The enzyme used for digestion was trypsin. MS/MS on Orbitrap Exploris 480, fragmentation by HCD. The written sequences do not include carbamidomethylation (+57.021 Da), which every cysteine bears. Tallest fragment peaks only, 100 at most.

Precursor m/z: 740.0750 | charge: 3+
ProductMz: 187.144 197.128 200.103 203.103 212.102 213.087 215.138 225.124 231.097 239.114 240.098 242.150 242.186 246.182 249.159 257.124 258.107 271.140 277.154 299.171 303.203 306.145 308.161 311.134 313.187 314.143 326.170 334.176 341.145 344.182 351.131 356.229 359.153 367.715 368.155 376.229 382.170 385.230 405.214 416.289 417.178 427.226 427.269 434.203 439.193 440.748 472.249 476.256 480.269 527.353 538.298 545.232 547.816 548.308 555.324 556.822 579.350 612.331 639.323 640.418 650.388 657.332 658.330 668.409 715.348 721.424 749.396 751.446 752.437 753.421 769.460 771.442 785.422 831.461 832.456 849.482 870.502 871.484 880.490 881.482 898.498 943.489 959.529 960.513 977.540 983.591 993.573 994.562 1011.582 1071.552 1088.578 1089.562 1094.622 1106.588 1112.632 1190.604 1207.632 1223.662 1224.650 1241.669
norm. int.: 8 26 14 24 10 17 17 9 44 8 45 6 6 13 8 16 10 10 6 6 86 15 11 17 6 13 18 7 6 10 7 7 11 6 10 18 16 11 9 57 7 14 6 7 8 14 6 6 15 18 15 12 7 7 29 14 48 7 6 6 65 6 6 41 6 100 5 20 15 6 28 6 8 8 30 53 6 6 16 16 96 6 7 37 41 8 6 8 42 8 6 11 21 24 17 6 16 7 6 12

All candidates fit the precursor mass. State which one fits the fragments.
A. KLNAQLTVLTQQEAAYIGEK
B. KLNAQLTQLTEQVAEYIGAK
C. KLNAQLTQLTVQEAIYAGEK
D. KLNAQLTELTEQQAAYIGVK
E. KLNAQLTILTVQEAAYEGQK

The answer is D.

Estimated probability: 0.99
Peak annotations: 246.18 y2, 303.20 y3, 416.29 y4, 579.35 y5, 650.39 y6, 721.42 y7, 849.48 y8, 977.54 y9, 1106.59 y10, 1207.63 y11, 832.46 y15²⁺, 242.19 b2, 356.23 b3, 427.27 b4, 555.32 b5, 668.41 b6, 769.46 b7, 385.23 b7²⁺, 898.50 b8, 1011.58 b9, 1112.63 b10, 556.82 b10²⁺, 1241.67 b11, 749.40 b13²⁺, 960.51 y9-NH3, 1088.58 y10-H2O, 1089.56 y10-NH3, 1190.60 y11-NH3, 538.30 b5-NH3, 751.45 b7-H2O, 376.23 b7-H2O²⁺, 880.49 b8-H2O, 440.75 b8-H2O²⁺, 993.57 b9-H2O, 994.56 b9-NH3, 1094.62 b10-H2O, 547.82 b10-H2O²⁺, 548.31 b10-NH3²⁺, 1223.66 b11-H2O, 1224.65 b11-NH3, 612.33 b11-H2O²⁺, 640.42 a6, 870.50 a8, 983.59 a9, 187.14 internal-LT-CO, 197.13 internal-LT-H2O, 200.10 internal-AQ, 203.10 internal-TE-CO, 213.09 internal-TE-H2O, 215.14 internal-LT, 231.10 internal-TE, 240.10 internal-EQ-H2O, 242.15 internal-QL, 249.16 internal-YI-CO, 257.12 internal-QQ, 258.11 internal-EQ, 271.14 internal-QAA, 277.15 internal-YI, 299.17 internal-LNA, 306.15 internal-AAY, 313.19 internal-AQL, 314.14 internal-NAQ, 326.17 internal-LTE-H2O, 334.18 internal-YIG, 341.15 internal-TEQ-H2O, 344.18 internal-LTE, 359.15 internal-TEQ, 405.21 internal-AYIG, 434.20 internal-QAAY